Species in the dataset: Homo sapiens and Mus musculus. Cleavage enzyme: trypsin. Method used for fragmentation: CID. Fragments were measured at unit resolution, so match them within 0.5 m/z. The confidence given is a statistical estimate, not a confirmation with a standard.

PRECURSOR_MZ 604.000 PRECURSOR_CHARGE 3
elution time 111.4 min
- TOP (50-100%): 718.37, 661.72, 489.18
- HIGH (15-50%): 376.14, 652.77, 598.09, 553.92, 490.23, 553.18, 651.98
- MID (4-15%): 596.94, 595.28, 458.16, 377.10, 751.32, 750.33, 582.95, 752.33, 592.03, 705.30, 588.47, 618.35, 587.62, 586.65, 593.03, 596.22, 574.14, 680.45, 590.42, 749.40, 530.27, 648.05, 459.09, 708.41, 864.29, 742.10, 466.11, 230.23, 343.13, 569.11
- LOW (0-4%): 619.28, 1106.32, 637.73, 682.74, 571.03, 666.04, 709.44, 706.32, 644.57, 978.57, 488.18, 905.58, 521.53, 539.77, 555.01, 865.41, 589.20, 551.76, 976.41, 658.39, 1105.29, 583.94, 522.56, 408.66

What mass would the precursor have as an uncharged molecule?
Multiplying (m/z − 1.00728) by 3 gives a neutral mass of 1808.978 Da.

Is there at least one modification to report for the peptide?
Yes, this peptide has a TMT 6/10/11-plex tag on the N-terminus and a TMT 6/10/11-plex tag on K12.

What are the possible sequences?
(tmt)-LYMNPGAESELK(tmt)
Certainty: 99%
Other contenders: none in contention

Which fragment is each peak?
  376.14 y_1
  489.18 y_2
  618.35 y_3
  705.30 y_4
  530.27 y_8^2
  652.77 y_10^2
  343.13 b_1
  751.32 b_4
  976.41 b_7
  553.18 b_8^2
  596.94 b_9^2
  661.72 b_10^2
  488.18 b_2-H2O
  598.09 precursor-H2O^3
  377.10 y_1 13C
  490.23 y_2 13C
  706.32 y_4 13C

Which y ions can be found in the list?
y1, y2, y3, y4, y8 and y10.